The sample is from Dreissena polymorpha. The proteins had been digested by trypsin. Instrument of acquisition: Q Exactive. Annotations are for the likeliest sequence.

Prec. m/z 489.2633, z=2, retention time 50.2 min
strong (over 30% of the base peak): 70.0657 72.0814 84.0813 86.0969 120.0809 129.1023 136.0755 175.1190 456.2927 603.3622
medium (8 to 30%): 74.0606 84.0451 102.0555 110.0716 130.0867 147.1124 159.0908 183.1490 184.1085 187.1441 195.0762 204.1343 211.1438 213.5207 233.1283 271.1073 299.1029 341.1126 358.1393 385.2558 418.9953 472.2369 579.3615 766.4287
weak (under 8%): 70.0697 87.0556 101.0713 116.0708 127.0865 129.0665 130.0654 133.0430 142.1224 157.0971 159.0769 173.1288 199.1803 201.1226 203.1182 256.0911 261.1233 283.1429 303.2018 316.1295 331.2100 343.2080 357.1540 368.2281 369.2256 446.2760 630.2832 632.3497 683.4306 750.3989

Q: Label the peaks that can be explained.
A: {"86.0969": "imm L/I", "70.0657": "imm P", "120.0809": "imm F", "603.3622": "y5", "456.2927": "y4", "136.0755": "imm Y", "175.1190": "y1", "385.2558": "y3", "766.4287": "y6", "358.1393": "b3-NH3", "183.1490": "internal-PI-CO", "233.1283": "internal-PY-CO", "195.0762": "b2-NH3", "211.1438": "internal-PI", "184.1085": "a2", "368.2281": "y3-NH3", "261.1233": "internal-PY", "357.1540": "b3-H2O", "87.0556": "a1"}

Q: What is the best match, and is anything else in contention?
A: NPYFAPIR [almost certain, 98%]